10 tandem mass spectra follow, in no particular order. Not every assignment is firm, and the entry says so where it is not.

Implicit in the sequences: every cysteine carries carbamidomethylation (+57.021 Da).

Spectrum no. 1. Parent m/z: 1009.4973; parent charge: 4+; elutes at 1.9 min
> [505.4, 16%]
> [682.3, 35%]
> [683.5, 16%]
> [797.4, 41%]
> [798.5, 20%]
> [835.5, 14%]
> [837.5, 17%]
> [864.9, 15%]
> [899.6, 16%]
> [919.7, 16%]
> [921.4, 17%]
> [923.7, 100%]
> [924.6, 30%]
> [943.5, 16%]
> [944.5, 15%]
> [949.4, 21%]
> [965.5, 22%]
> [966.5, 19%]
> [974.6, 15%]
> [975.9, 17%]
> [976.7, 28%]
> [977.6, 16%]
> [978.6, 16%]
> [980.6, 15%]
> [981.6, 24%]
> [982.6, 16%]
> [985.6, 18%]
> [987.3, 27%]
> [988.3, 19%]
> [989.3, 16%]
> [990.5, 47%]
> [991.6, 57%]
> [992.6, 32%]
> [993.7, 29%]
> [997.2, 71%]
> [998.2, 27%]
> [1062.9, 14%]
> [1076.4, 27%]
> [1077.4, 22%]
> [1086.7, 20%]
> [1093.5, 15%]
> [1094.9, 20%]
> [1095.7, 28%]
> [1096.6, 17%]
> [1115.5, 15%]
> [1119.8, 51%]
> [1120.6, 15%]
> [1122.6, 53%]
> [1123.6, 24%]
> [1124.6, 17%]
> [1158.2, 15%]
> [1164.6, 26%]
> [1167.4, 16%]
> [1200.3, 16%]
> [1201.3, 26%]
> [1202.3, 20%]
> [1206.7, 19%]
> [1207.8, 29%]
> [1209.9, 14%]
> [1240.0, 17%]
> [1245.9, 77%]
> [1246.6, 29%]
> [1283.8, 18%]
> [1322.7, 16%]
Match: WLDEFDDTALADKLYSSAFPLVDVTVIPDDEIAGHR with an M+1 precursor [very high]
Fragment ions: 682.3 [y6] | 797.4 [y7] | 505.4 [y9++] | 1122.6 [y10] | 1322.7 [y12] | 923.7 [y17++] | 997.2 [y18++] | 1119.8 [y21++] | 1201.3 [y22++] | 1245.9 [y34+++] | 921.4 [b7] | 1093.5 [b9] | 1206.7 [b10] | 1200.3 [b21++] | 683.5 [y6 iso1] | 798.5 [y7 iso1] | 1123.6 [y10 iso1]

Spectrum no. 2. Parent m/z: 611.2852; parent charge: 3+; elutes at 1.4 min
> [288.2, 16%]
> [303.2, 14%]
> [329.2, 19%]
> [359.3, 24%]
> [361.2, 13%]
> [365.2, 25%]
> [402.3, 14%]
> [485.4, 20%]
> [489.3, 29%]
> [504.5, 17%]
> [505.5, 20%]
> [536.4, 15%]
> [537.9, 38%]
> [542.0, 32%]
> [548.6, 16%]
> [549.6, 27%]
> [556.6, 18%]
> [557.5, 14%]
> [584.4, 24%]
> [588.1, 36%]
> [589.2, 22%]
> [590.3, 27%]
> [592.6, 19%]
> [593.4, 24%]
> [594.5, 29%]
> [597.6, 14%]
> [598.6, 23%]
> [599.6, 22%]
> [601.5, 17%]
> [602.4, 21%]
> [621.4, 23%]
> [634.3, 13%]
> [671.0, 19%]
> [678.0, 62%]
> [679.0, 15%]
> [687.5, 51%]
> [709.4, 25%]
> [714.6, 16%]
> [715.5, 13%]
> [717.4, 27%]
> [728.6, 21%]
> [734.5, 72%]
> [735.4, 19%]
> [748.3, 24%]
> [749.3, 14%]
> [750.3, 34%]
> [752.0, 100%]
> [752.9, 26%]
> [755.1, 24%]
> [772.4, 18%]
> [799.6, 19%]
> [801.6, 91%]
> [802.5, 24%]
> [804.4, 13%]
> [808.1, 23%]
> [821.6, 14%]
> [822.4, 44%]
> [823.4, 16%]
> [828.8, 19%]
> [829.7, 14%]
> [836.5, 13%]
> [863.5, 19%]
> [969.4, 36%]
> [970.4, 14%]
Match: no reliable match

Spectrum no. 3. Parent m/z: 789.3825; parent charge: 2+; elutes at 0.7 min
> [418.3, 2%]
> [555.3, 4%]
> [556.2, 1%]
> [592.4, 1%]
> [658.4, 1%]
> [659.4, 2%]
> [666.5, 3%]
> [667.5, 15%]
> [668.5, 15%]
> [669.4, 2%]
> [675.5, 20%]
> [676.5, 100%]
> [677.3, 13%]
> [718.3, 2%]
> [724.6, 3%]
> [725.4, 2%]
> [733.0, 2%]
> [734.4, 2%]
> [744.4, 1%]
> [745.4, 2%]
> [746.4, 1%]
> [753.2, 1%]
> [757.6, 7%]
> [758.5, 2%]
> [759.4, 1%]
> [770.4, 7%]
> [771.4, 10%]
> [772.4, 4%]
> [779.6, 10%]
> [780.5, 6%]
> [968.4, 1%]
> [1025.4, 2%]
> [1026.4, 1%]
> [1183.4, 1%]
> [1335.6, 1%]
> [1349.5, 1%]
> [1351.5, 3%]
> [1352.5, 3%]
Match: LIPAGTGYAYH[Oxidation]QDR [very low]
Fragment ions: 1351.5 [y12] | 676.5 [y12++] | 667.5 [y12-H2O++] | 1352.5 [y12 iso1]

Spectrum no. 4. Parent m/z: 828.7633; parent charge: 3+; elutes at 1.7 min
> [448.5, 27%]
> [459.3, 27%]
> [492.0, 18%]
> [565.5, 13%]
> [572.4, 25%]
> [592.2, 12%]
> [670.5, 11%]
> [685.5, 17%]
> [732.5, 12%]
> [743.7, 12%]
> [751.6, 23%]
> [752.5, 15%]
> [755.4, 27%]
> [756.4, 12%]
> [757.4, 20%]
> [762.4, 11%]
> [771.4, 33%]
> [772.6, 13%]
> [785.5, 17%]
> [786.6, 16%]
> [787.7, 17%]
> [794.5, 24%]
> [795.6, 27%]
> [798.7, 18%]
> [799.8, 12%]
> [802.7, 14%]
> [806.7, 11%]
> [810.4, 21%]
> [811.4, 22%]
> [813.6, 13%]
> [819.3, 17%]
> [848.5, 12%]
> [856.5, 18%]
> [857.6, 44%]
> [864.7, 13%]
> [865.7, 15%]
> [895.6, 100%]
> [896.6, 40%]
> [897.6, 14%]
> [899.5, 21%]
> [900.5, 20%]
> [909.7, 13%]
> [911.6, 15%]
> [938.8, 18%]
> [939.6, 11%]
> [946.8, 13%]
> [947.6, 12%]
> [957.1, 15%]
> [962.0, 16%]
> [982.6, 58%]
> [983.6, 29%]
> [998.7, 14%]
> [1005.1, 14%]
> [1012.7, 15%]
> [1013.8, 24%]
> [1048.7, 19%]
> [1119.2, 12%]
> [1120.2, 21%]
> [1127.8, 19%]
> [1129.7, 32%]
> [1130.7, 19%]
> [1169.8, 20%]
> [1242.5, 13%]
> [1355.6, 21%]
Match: VISEYYP[Oxidation]DDSGLFSPLLLNVVK [low]
Fragment ions: 459.3 [y4] | 572.4 [y5] | 685.5 [y6] | 798.7 [y7] | 895.6 [y8] | 448.5 [y8++] | 982.6 [y9] | 492.0 [y9++] | 1129.7 [y10] | 565.5 [y10++] | 751.6 [y14++] | 865.7 [y16++] | 592.2 [b5] | 755.4 [b6] | 1242.5 [b11] | 1355.6 [b12] | 795.6 [b14++] | 957.1 [b17++] | 1013.8 [b18++] | 1120.2 [b20++] | 1169.8 [b21++] | 756.4 [b6 iso1] | 799.8 [y7 iso1] | 896.6 [y8 iso1] | 983.6 [y9 iso1] | 1130.7 [y10 iso1]

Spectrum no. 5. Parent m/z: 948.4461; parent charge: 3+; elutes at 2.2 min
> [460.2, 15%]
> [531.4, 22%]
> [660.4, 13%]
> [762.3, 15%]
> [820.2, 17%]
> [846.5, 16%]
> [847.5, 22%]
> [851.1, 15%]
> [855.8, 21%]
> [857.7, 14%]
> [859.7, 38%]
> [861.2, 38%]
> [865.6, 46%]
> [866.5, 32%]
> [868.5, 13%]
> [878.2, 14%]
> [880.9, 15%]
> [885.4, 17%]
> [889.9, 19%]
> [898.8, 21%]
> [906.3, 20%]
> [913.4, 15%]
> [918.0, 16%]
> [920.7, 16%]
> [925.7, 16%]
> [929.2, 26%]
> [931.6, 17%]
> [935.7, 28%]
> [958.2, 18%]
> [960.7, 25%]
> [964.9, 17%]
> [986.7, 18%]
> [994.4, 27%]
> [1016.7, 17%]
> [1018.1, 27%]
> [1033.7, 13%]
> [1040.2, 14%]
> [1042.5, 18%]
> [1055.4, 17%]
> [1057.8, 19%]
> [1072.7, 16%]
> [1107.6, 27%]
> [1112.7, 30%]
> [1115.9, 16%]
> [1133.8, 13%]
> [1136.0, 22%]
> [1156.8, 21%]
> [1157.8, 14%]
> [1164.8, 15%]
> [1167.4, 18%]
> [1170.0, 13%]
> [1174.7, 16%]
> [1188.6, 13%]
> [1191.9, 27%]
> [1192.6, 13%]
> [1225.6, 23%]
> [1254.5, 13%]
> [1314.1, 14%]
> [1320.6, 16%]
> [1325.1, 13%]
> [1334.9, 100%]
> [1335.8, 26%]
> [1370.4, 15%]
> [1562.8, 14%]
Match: AAFVAAQ[Deamidated]EGNASDALFTAIEGNYADAVR [low]; else AAFVAAQEGN[Deamidated]ASDALFTAIEGNYADAVR [very low]
Same sequence; the site is what is uncertain.
Fragment ions for the first candidate: 865.6 [y8] | 994.4 [y9] | 1107.6 [y10] | 660.4 [b7] | 846.5 [b9] | 925.7 [b19++] | 1334.9 [b27++] | 847.5 [y8-H2O] | 460.2 [y4 or b5] | 531.4 [y5 or b6] | 1192.6 [y23++ or b24++] | 866.5 [y8 iso1]

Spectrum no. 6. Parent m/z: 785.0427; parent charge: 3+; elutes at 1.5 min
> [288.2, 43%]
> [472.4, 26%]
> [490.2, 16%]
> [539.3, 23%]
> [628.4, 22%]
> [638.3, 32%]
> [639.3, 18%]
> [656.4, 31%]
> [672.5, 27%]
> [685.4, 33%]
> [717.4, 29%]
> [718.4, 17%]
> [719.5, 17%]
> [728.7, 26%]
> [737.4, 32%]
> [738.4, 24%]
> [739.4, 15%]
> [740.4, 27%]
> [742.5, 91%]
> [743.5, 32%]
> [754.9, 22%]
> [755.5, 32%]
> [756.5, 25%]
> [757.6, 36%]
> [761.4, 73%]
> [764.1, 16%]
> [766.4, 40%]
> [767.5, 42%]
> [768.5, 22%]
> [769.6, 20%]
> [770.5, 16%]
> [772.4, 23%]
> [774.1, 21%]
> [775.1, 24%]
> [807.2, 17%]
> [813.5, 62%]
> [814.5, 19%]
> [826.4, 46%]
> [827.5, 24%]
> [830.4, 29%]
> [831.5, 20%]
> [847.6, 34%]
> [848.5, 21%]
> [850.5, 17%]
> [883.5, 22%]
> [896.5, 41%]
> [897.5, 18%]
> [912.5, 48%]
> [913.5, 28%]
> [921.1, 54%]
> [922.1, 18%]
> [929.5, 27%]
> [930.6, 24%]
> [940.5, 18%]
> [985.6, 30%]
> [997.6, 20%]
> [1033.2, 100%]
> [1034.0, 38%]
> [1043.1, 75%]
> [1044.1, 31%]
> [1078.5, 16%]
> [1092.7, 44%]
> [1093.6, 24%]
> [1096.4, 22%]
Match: APVDEFFENVMVNAEEKDIR with an M+1 precursor [high]
Fragment ions: 288.2 [y2] | 774.1 [y13++] | 847.6 [y14++] | 921.1 [y15++] | 985.6 [y16++] | 1043.1 [y17++] | 1092.7 [y18++] | 761.4 [y19+++] | 1033.2 [b18++] | 772.4 [y6-NH3]

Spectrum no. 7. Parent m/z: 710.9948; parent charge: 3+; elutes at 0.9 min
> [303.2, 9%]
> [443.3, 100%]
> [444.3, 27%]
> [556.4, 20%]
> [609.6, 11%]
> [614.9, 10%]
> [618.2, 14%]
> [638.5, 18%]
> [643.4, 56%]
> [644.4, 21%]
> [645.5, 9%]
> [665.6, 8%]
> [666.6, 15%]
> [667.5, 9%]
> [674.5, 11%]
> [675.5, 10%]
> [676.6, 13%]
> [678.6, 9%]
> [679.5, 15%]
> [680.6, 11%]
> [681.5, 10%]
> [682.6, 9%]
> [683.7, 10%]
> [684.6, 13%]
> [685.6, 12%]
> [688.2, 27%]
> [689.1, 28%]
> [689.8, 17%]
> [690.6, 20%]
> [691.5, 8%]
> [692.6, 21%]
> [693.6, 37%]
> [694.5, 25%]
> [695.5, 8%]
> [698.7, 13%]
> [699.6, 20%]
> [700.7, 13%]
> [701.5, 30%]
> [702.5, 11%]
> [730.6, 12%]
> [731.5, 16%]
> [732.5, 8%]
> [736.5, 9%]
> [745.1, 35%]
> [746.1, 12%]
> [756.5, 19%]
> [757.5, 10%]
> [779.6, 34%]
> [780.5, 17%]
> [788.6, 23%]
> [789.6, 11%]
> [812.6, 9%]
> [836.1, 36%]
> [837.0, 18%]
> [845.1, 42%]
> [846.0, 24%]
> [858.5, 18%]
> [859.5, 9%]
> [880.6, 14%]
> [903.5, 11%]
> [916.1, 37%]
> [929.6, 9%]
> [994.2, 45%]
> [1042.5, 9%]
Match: IHGLADCM[Oxidation]QGEM[Oxidation]ISLPGNR [low]; else IH[Oxidation]GLADCMQGEM[Oxidation]ISLPGNR [very low]
Same sequence; the site is what is uncertain.
Fragment ions for the first candidate: 443.3 [y4] | 556.4 [y5] | 643.4 [y6] | 756.5 [y7] | 903.5 [y8] | 609.6 [y11++] | 1042.5 [b9] | 614.9 [b11++] | 745.1 [b13++] | 788.6 [b14++] | 845.1 [b15++] | 779.6 [b14-H2O++] | 836.1 [b15-H2O++] | 444.3 [y4 iso1] | 644.4 [y6 iso1] | 757.5 [y7 iso1]

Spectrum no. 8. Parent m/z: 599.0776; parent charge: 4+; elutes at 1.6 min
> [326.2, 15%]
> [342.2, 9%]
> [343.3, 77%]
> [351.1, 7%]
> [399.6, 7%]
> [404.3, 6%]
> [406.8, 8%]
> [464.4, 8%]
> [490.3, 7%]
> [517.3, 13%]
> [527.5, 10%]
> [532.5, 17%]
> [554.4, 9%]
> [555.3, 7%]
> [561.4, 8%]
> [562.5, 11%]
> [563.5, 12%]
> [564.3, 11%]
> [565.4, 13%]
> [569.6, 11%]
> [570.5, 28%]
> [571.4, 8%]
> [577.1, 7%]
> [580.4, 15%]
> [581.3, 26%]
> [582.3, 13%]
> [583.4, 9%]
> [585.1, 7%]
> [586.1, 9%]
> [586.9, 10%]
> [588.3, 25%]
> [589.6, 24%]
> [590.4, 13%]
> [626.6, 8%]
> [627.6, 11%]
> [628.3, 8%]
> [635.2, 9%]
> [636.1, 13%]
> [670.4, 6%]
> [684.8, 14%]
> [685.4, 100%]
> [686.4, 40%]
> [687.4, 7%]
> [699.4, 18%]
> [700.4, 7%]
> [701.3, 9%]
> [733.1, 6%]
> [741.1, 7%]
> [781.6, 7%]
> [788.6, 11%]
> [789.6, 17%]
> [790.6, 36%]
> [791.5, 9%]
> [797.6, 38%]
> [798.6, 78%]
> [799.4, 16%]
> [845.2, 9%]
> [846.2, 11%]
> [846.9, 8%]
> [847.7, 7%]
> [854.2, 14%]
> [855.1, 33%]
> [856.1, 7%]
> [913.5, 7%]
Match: QLVGYLVSHSGLP[Oxidation]LDLPALQEK [low]; else QLVGYLVSH[Oxidation]SGLPLDLPALQEK [very low]
Same sequence; the site is what is uncertain.
Fragment ions for the first candidate: 404.3 [y3] | 517.3 [y4] | 588.3 [y5] | 685.4 [y6] | 343.3 [y6++] | 913.5 [y8] | 561.4 [b5] | 741.1 [b14++] | 855.1 [b16++] | 798.6 [y7 or b15++] | 686.4 [y6 iso1]

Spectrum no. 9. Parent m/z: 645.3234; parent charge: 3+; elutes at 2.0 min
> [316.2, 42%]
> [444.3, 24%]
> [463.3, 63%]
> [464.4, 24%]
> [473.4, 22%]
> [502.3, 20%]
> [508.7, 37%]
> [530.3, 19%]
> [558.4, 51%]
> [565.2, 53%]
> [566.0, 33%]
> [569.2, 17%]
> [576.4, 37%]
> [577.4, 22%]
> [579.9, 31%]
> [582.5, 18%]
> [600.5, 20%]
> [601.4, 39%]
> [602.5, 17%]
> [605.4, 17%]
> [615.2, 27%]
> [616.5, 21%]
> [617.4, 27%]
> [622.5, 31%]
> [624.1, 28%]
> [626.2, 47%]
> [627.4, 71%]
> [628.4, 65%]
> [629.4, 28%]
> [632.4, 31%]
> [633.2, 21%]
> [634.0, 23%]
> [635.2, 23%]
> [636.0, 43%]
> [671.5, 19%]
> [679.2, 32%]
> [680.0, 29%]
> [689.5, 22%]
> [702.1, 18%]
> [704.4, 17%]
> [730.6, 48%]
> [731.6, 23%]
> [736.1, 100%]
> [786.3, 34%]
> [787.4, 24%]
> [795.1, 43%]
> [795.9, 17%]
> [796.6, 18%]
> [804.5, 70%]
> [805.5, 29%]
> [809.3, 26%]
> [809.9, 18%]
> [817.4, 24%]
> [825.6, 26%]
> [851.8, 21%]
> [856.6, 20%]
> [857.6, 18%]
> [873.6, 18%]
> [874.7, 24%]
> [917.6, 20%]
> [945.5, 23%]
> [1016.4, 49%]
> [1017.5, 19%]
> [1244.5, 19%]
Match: ADWEDSLQALDLIFPTV with an M+1 precursor [very high]
Fragment ions: 316.2 [y3] | 463.3 [y4] | 576.4 [y5] | 689.5 [y6] | 804.5 [y7] | 917.6 [y8] | 502.3 [b4] | 617.4 [b5] | 704.4 [b6] | 817.4 [b7] | 945.5 [b8] | 473.4 [b8++] | 1016.4 [b9] | 508.7 [b9++] | 565.2 [b10++] | 1244.5 [b11] | 679.2 [b12++] | 736.1 [b13++] | 809.3 [b14++] | 671.5 [y6-H2O] | 464.4 [y4 iso1] | 805.5 [y7 iso1] | 1017.5 [b9 iso1]

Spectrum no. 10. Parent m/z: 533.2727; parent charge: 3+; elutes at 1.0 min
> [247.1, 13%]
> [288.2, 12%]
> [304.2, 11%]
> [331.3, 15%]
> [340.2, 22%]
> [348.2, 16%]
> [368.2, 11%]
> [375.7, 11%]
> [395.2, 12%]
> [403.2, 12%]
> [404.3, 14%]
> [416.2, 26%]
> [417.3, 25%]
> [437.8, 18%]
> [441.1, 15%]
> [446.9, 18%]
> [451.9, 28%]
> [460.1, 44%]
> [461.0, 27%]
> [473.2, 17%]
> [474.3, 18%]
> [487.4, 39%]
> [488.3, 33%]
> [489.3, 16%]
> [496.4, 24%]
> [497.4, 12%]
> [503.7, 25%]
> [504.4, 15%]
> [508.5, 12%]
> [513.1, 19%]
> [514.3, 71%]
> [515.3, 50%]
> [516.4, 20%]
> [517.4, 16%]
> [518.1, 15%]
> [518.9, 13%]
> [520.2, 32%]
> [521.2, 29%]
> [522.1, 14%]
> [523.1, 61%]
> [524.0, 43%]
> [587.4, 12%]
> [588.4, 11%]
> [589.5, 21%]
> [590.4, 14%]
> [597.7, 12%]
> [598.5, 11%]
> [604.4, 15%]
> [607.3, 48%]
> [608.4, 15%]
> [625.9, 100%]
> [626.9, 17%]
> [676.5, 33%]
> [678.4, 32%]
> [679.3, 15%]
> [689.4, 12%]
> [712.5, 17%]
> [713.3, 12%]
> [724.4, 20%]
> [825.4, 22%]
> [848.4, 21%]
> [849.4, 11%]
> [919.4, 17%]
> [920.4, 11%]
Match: [Acetyl]-FGTPPHAGLAFGLDR [moderate]
Fragment ions: 403.2 [y3] | 607.3 [y5] | 678.4 [y6] | 848.4 [y8] | 919.4 [y9] | 625.9 [y12++] | 676.5 [y13++] | 247.1 [b2] | 348.2 [b3] | 375.7 [b7++] | 404.3 [b8++] | 496.4 [b10++] | 712.5 [b14++] | 487.4 [b10-H2O++] | 460.1 [y4 or y9++] | 608.4 [y5 iso1] | 849.4 [y8 iso1]

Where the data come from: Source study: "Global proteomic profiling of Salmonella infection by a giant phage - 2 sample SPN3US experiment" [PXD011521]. Peptides were produced with trypsin as the protease. MS instrument: LTQ Orbitrap Velos. Fragments were measured at unit resolution, so match them within 0.5 m/z.